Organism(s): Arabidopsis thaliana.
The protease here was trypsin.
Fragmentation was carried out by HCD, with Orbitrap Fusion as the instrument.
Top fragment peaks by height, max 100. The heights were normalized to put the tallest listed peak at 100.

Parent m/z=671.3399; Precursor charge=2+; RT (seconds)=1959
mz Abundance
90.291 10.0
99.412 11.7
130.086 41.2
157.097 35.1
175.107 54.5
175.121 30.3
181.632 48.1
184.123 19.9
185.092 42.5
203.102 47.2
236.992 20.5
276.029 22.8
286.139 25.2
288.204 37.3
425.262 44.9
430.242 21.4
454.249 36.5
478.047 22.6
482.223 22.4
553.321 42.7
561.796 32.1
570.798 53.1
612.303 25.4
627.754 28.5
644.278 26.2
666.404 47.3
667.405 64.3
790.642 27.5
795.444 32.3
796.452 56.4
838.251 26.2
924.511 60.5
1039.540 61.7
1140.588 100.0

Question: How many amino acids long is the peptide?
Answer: 11 amino acid residues.

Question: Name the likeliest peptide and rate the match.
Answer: TTTDQELQHLR
Probability correct: 99%

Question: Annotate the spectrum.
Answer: y1 = 175.121, y2 = 288.204, y3 = 425.262, y4 = 553.321, y5 = 666.404, y6 = 795.444, b2 = 203.102, y10-17^2 = 612.303, b2-18 = 185.092, b3-18 = 286.139, a2 = 175.107

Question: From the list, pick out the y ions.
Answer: y1, y2, y3, y4, y5 and y6.

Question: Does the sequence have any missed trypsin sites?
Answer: None present.

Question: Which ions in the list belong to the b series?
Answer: b2.

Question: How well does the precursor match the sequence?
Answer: Calculated m/z 671.3415 implies an error of -2.4 ppm.